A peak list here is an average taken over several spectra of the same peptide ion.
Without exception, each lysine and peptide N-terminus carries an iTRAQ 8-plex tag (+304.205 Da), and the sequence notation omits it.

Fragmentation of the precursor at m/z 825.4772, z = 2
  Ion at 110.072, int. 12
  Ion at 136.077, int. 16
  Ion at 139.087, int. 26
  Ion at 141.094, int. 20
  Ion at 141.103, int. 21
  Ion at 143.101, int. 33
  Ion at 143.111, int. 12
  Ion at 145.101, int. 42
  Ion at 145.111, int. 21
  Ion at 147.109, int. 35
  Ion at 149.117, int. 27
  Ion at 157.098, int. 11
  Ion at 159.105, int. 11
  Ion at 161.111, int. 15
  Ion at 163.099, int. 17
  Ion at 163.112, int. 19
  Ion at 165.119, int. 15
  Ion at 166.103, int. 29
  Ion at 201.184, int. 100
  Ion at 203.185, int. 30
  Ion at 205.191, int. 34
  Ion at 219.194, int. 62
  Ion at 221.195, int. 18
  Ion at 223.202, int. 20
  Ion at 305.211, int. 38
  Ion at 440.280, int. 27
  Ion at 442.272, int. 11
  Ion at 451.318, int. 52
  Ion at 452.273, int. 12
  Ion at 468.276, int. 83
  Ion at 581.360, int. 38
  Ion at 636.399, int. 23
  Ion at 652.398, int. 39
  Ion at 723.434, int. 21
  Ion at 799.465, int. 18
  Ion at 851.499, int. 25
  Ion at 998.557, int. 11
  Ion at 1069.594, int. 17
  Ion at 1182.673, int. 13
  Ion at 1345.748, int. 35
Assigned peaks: {"imm. Y": 136.08, "tag ion": 305.21, "a1": 440.28, "y1": 451.32, "b1": 468.28, "b2": 581.36, "y3": 636.40, "b3": 652.40, "b4": 723.43, "y4": 799.47, "b5": 851.50, "y6": 998.56, "y7": 1069.59, "y8": 1182.67}
What it could be:
1. YLAAQYGQK [0.99]
Mods: only the fixed ones | Formula: C62[13C]14H120N18[15N]2O20 | Theoretical neutral mass: 1648.9398 Da | Order not shown by the fragments: G7-Q8

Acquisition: Material from Escherichia coli was analysed. Ions fragmented via HCD.